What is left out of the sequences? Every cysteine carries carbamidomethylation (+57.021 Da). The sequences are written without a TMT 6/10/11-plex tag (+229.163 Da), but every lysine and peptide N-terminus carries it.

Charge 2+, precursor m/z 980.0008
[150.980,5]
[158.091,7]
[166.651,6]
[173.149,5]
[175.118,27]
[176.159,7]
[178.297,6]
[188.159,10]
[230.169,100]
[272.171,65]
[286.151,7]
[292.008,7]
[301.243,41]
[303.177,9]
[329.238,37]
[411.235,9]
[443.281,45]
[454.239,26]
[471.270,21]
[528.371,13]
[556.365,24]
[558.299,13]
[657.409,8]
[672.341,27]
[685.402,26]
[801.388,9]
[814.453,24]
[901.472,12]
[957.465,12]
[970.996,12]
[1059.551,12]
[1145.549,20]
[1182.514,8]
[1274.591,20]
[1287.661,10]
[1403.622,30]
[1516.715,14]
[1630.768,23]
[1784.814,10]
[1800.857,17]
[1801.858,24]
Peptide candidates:
1. VNLEESTGVENSPAGAR [firm, 99%]
PTMs: only the fixed ones | Molecular formula: C78[13C]4H136N23[15N]O31 | Theoretical neutral mass: 1957.9908 Da | Error: -1.9 ppm | Bond coverage: 14 of 16 | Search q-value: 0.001 | Protein's organism: Mus musculus | Order not fixed by the main ion series: P13-A14, G15-A16
Marked peaks: {"230.169": "whole tag", "443.281": "b(2)", "301.243": "a(1)", "329.238": "b(1)", "1403.622": "y(14)", "672.341": "y(7)", "175.118": "y(1)", "685.402": "b(4)", "454.239": "y(5)-NH3", "814.453": "b(5)", "556.365": "b(3)", "1630.768": "y(16)", "471.270": "y(5)", "1274.591": "y(13)", "1145.549": "y(12)", "1516.715": "y(15)", "528.371": "a(3)", "558.299": "y(6)", "901.472": "b(6)", "970.996": "parent-H2O++", "957.465": "y(10)", "1059.551": "b(8)", "1287.661": "b(10)", "801.388": "y(8)", "303.177": "y(3)", "657.409": "a(4)", "158.091": "y(1)-NH3", "286.151": "y(3)-NH3"}

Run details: Organisms in this study: Homo sapiens and Mus musculus. Sample conditions: method: TMT isobaric labelling, high pH reversed-phase fractionation, nanoLC-MS/MS DDA; fraction: fraction 7. Cleavage enzyme: trypsin. Precursors were fragmented using HCD.